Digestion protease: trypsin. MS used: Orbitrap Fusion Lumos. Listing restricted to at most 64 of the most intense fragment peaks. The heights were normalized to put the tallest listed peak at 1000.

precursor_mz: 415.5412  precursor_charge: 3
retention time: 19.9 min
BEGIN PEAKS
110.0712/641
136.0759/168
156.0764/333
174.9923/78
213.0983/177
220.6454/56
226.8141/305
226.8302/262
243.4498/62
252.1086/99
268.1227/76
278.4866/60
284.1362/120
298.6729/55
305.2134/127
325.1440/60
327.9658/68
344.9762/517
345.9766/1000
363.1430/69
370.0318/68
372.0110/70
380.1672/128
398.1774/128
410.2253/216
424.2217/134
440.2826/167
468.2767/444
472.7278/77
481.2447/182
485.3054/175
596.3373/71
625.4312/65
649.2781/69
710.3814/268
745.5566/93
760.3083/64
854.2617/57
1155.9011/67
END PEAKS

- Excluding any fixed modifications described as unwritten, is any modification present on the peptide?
  Yes, this peptide has a TMTpro tag on the N-terminus.

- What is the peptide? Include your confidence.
  (+304.21)-YQGGHNAGH
Estimated confidence: 0.99
Could also be: -

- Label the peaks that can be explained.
  110.0712 immonium H; 136.0759 immonium Y; 156.0764 y1; 213.0983 y2; 252.1086 int(HN); 268.1227 y5²⁺; 284.1362 y3; 305.2134 intact tag; 325.1440 y7²⁺; 380.1672 y4-H2O; 398.1774 y4; 424.2217 b5²⁺; 440.2826 a1; 468.2767 b1; 472.7278 b6-NH3²⁺; 481.2447 b6²⁺; 596.3373 b2; 649.2781 y7; 710.3814 b4; 760.3083 y8-NH3

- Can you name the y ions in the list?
  y1, y2, y3, y4, y5 and y7.

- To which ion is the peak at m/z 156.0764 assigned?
  mz=156.0764; ion=y1; description=the last residue (H), charge 1+

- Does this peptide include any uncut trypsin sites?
  Count: 0.

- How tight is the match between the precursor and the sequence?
  Calculation gives m/z 415.5412, hence an error of -0.1 ppm.